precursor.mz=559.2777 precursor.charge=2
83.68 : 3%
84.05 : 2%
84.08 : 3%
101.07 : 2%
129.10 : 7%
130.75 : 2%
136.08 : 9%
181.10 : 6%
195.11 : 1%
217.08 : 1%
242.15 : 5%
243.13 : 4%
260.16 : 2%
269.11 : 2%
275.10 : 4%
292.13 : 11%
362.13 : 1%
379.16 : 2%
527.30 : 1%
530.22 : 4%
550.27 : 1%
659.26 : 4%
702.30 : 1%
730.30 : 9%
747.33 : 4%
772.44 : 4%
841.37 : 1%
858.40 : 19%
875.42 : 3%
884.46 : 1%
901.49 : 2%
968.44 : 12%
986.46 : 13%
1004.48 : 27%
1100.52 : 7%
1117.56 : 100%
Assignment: REEDEAKQL 99%
Modified residues: none
Molecular formula: C45H76N14O19
Calculated monoisotopic mass: 1116.5411 Da
Matched intensity: 65%
Bond coverage: 5 of 8
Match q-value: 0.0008
Residues the ladder does not order: R1-D4
Annotation:
y2	260.16
b4	530.22
b5	659.26
b6	730.30
b7	858.40
b8	986.46
y2-H2O	242.15
y2-NH3	243.13
b7-NH3	841.37
b8-H2O	968.44
a6	702.30
parent-H2O^2	550.27
parent	1117.56
imm E-H2O	84.05
imm K-NH3	84.08
imm Q	101.07

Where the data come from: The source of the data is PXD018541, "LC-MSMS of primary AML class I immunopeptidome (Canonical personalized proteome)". Sample organism: Homo sapiens. Sample details: material: xenograft tumor from NSG mouse; clinical group: acute myeloid leukemia; extract: MHC class I peptides. Digestion enzyme: none used. MS used: Q Exactive HF.